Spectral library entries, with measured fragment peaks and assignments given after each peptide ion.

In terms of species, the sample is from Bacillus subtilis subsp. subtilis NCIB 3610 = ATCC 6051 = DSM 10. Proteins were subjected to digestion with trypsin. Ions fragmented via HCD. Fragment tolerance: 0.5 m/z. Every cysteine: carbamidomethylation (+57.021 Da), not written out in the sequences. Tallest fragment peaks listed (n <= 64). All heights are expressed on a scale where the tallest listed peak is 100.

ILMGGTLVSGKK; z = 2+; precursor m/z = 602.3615
201.17 ... 10.1
213.13 ... 9.5
215.21 ... 9.4
216.08 ... 25.0
217.10 ... 17.8
225.20 ... 9.0
227.18 ... 46.0 b2
230.08 ... 32.9
234.18 ... 100.0
235.16 ... 23.4
244.09 ... 14.3
258.06 ... 11.5
270.15 ... 18.0
286.09 ... 14.8
287.08 ... 29.4
332.12 ... 13.3 y3
340.05 ... 9.4 b3-H2O
343.22 ... 12.3
345.11 ... 17.3
363.30 ... 13.9
386.12 ... 10.0
419.15 ... 19.7 y4
489.45 ... 24.1 y10++
517.27 ... 9.2
518.24 ... 14.0 y5
520.13 ... 14.2
536.60 ... 18.3
545.84 ... 49.8 y11++
549.14 ... 11.7
550.16 ... 12.4
584.33 ... 11.4
585.32 ... 14.6
593.38 ... 15.9 precursor-H2O++
605.16 ... 9.2
654.31 ... 22.7
655.29 ... 26.1
706.28 ... 19.8
789.39 ... 12.4 y8
801.45 ... 10.1
813.62 ... 11.2
819.36 ... 39.3
841.39 ... 14.2
846.51 ... 43.4 y9
847.61 ... 11.7 y9 13C
857.37 ... 13.8
906.30 ... 9.4
917.63 ... 10.5
934.37 ... 16.4
941.37 ... 9.4
942.41 ... 29.3
943.42 ... 10.0
969.38 ... 15.5
970.52 ... 84.0
971.57 ... 12.7
975.51 ... 11.0
977.45 ... 67.8 y10
978.45 ... 30.5 y10 13C
1029.48 ... 11.4
1057.59 ... 21.2 b11
1071.47 ... 11.2
1072.43 ... 16.7
1075.35 ... 13.2
1090.53 ... 44.7 y11
1091.60 ... 13.7 y11 13C
Confidence: 99%

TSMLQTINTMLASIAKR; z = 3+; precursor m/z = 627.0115
213.14 ... 14.7
217.11 ... 26.3
219.18 ... 14.6
226.04 ... 23.0
227.07 ... 33.4
242.16 ... 19.7
243.18 ... 21.2
284.16 ... 12.7
302.14 ... 29.9 b3-H2O
312.18 ... 38.1
313.07 ... 14.0
316.16 ... 13.2
320.12 ... 16.9 b3
326.16 ... 13.0
329.18 ... 12.0
339.21 ... 18.3
340.20 ... 25.2
343.12 ... 14.3
383.28 ... 13.8
401.17 ... 14.0
409.15 ... 18.1
410.23 ... 14.4
411.23 ... 36.4
413.20 ... 19.1
431.19 ... 13.0
441.13 ... 18.7
459.10 ... 12.5
468.14 ... 15.0
479.28 ... 12.1
480.22 ... 47.3
496.20 ... 32.7 y9++ or b9++
498.41 ... 12.3
508.13 ... 17.0
510.14 ... 15.2
512.25 ... 14.4
514.23 ... 28.4
526.19 ... 31.9
528.26 ... 15.6
552.87 ... 18.5 y10++
565.21 ... 12.3
574.26 ... 28.0 y5
581.11 ... 16.7
582.19 ... 17.7
583.33 ... 13.9
599.20 ... 55.8
609.25 ... 100.0 y11++
618.40 ... 12.9
645.32 ... 33.5 y6
646.45 ... 11.8 y6 13C
659.89 ... 34.1 y12++
706.83 ... 14.1
715.35 ... 39.4
716.28 ... 16.4
723.96 ... 28.5 y13++
724.75 ... 18.7
758.30 ... 33.0 y7
759.27 ... 13.9 y7 13C
781.05 ... 24.9
846.40 ... 25.3 y15++
889.22 ... 12.5
890.18 ... 23.0
990.57 ... 13.9 y9 or b9
1104.42 ... 16.9
1105.56 ... 19.8
Confidence: 99%

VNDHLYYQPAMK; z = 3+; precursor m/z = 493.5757
201.14 ... 7.4
215.18 ... 4.8
217.10 ... 3.2
223.58 ... 5.7
229.16 ... 5.2
237.15 ... 100.0
238.03 ... 4.4
243.13 ... 6.4
244.07 ... 6.5
245.14 ... 4.9
247.11 ... 3.8
251.25 ... 4.6
253.09 ... 5.4
260.16 ... 3.6
263.22 ... 3.7
265.09 ... 78.2
265.91 ... 5.5
278.17 ... 13.5 y2
293.06 ... 11.6
300.11 ... 3.9
336.02 ... 4.8
346.23 ... 3.9
349.15 ... 11.5 y3
350.06 ... 3.4 y3 13C
357.74 ... 7.3
366.11 ... 6.6
367.07 ... 9.3
376.16 ... 7.6
392.31 ... 10.5
394.18 ... 52.9
411.57 ... 6.9
438.26 ... 3.5
439.39 ... 4.5
446.13 ... 34.8 y4
447.20 ... 11.2 y4 13C
448.25 ... 4.9
466.13 ... 5.3 b4
467.40 ... 3.6
475.15 ... 4.2
480.16 ... 5.1
484.12 ... 4.0
484.85 ... 7.4
503.22 ... 3.4
556.15 ... 3.4
557.15 ... 7.6
567.51 ... 3.8
575.72 ... 3.9 y9++
579.21 ... 6.1 b5
609.28 ... 3.2
643.15 ... 4.6
670.32 ... 4.7
671.31 ... 6.5
672.36 ... 4.0
681.80 ... 4.0
690.53 ... 8.2 y11++
724.20 ... 4.0
725.25 ... 6.0
726.26 ... 4.2
737.24 ... 4.2 y6
742.21 ... 12.1 b6
743.32 ... 6.1 b6 13C
900.34 ... 6.3 y7
901.36 ... 3.2 y7 13C
905.27 ... 3.3 b7
Confidence: 99%

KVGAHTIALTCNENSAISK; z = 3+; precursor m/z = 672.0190
215.10 ... 20.6
234.07 ... 100.0 y2
243.98 ... 20.6
262.02 ... 19.3
266.20 ... 19.6
273.11 ... 21.7
274.99 ... 28.4
288.66 ... 21.9
297.72 ... 59.1 b6++
322.95 ... 24.2
328.97 ... 19.9
331.20 ... 28.2
331.97 ... 24.8
340.23 ... 58.9
341.04 ... 28.4
345.36 ... 32.3
347.23 ... 40.8 y3
348.22 ... 25.5
354.50 ... 38.8 b7++
367.17 ... 23.4
368.06 ... 24.6
375.95 ... 60.8
381.59 ... 20.8
389.87 ... 72.3 b8++
390.59 ... 33.9
418.42 ... 21.3
427.01 ... 20.8
446.30 ... 25.0 b9++
466.19 ... 20.6 b13+++
488.09 ... 34.5
493.31 ... 25.1 b5
494.47 ... 19.8
498.16 ... 25.7
505.18 ... 35.0 y5
527.15 ... 33.9
537.33 ... 62.5
540.99 ... 22.2
551.25 ... 25.9
576.30 ... 35.2 b6-H2O
594.27 ... 42.9 b6
606.69 ... 20.0
619.27 ... 48.9 y6
628.15 ... 21.4
629.20 ... 20.1
647.32 ... 25.7
654.27 ... 36.7 y12++
655.15 ... 30.0
707.26 ... 21.7 b7
748.26 ... 22.7 y7
749.08 ... 21.4
761.18 ... 19.4 y14++
776.36 ... 30.7
778.35 ... 79.8 b8
779.46 ... 23.4 b8 13C
862.36 ... 32.3 y8
863.37 ... 36.2
873.32 ... 19.8
875.36 ... 27.9
891.41 ... 36.6 b9 or b17++
1022.47 ... 34.0 y9
1023.43 ... 36.9
1073.42 ... 25.7
1123.51 ... 29.0 y10
1124.51 ... 25.0 y10 13C
Confidence: 99%

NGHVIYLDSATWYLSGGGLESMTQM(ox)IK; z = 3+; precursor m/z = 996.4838
213.17 ... 26.9
215.18 ... 28.7
242.07 ... 25.8 y2-H2O
242.95 ... 27.3
254.19 ... 27.0
260.16 ... 36.9 y2
284.96 ... 31.8
309.19 ... 49.9 b3
310.10 ... 45.5
315.23 ... 35.3
322.17 ... 37.6
343.23 ... 35.2
344.18 ... 29.4
372.19 ... 34.0
407.14 ... 31.9 y3
408.23 ... 60.0 b4
413.36 ... 37.4
439.21 ... 59.4
461.98 ... 36.4
486.13 ... 30.9
498.17 ... 25.7
518.32 ... 40.3
519.39 ... 34.4
521.22 ... 59.2 b5
528.26 ... 30.7
535.22 ... 32.2 y4
566.99 ... 29.0
568.25 ... 88.6
571.08 ... 30.2
587.10 ... 31.0
597.15 ... 60.6
636.25 ... 36.3 y5
637.07 ... 27.4
656.24 ... 37.6
670.12 ... 42.7
670.98 ... 53.2
681.17 ... 44.2
684.24 ... 43.8 b6
696.15 ... 80.1
741.17 ... 26.6
752.23 ... 73.4
753.26 ... 29.4
754.54 ... 30.7
770.46 ... 26.4
794.25 ... 32.2
797.36 ... 26.7 b7
807.93 ... 27.7
812.38 ... 52.2
854.11 ... 28.5 y7
855.08 ... 60.0
865.21 ... 27.0
872.30 ... 26.1
883.24 ... 85.1
912.34 ... 36.4 b8
920.28 ... 30.3
983.27 ... 52.2 y8
984.39 ... 42.2
1052.52 ... 39.2
1070.52 ... 26.9 b10
1153.51 ... 100.0 y10
1154.48 ... 34.5 y10 13C
1155.22 ... 46.9
1171.52 ... 57.2 b11
1172.52 ... 39.1 b11 13C
Confidence: 95%

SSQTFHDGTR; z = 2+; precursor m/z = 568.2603
200.34 ... 11.8
216.15 ... 5.7
233.97 ... 6.7
254.05 ... 5.0
258.19 ... 8.1 y2-H2O
285.08 ... 8.2 b3-H2O
293.19 ... 9.3 y5++
303.18 ... 4.7 b3
317.27 ... 4.9
325.37 ... 5.7
333.17 ... 32.9 y3
358.76 ... 4.9
366.90 ... 9.7 y6++
368.04 ... 5.1
369.17 ... 7.6
386.19 ... 6.2 b4-H2O
389.13 ... 6.1
404.17 ... 5.3 b4
405.10 ... 5.4
408.27 ... 7.0
417.21 ... 10.5 y7++
417.98 ... 6.0
439.50 ... 5.7
440.34 ... 5.2
448.17 ... 14.7 y4
449.18 ... 5.8 y4 13C
460.26 ... 18.5
463.30 ... 9.6
468.17 ... 14.8
469.18 ... 100.0
469.97 ... 6.2
472.09 ... 6.3
472.83 ... 30.3
479.23 ... 5.1
481.12 ... 8.8 y8++ or b9++
504.24 ... 8.6
505.28 ... 5.3
505.98 ... 4.8
507.01 ... 5.4
515.21 ... 5.9
516.18 ... 6.8
524.34 ... 12.8
525.19 ... 11.7
532.17 ... 4.7
533.30 ... 8.8 b5-H2O
534.38 ... 9.2
540.29 ... 5.9
550.24 ... 37.1
551.19 ... 19.6
559.59 ... 32.1 precursor-H2O++
585.45 ... 43.6 y5
688.03 ... 5.0
732.20 ... 19.9 y6
733.03 ... 7.9 y6 13C
783.19 ... 7.6
803.14 ... 5.8
833.22 ... 27.8 y7
834.30 ... 10.6 y7 13C
840.30 ... 13.5
936.20 ... 5.1
937.42 ... 86.7
938.26 ... 5.3
944.15 ... 5.9
961.34 ... 5.6
Confidence: 99%